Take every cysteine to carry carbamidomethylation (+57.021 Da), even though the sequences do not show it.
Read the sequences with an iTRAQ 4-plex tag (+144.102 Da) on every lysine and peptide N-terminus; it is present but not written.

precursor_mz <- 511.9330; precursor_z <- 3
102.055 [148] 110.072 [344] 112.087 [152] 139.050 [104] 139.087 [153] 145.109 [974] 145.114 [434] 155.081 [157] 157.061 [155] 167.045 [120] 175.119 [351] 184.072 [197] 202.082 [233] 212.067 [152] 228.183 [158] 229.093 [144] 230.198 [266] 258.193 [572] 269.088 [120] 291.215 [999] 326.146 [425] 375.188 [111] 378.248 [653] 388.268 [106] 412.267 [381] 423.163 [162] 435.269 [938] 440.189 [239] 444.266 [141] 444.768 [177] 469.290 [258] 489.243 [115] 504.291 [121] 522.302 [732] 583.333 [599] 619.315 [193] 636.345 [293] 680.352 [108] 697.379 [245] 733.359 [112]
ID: LPGGNNSNNSGSK
Assignment confidence: 0.99
Modifications: only the fixed ones; Elemental formula: C56[13C]6H104N20[15N]2O23; Theoretical neutral mass: 1532.7787 Da; Precursor error: -1.0 ppm; Protein match: Catenin delta-2 (Ctnnd2, O35927); Location: 963-975; Organism: Mus musculus; Measured neutral mass: 1532.777 Da
Peak labels:
- 145.109: whole tag
- 155.081: internal PG
- 184.072: internal NS-18
- 202.082: internal NS
- 229.093: internal NN
- 230.198: a1
- 258.193: b1
- 291.215: y1
- 326.146: internal PGGN
- 378.248: y2
- 412.267: b3
- 435.269: y3
- 440.189: internal PGGNN
- 469.290: b4
- 504.291: y4-18
- 522.302: y4
- 583.333: b5
- 619.315: y5-17
- 636.345: y5
- 680.352: b6-17
- 697.379: b6
- 733.359: y6-17

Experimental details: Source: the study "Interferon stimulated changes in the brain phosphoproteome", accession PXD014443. Taxonomy: Mus musculus. Conditions of this sample: material: primary astrocytes; extract: singly phosphorylated peptides; fraction: 2. The peptides come from proteins digested with trypsin. For these measurements the instrument was Q Exactive.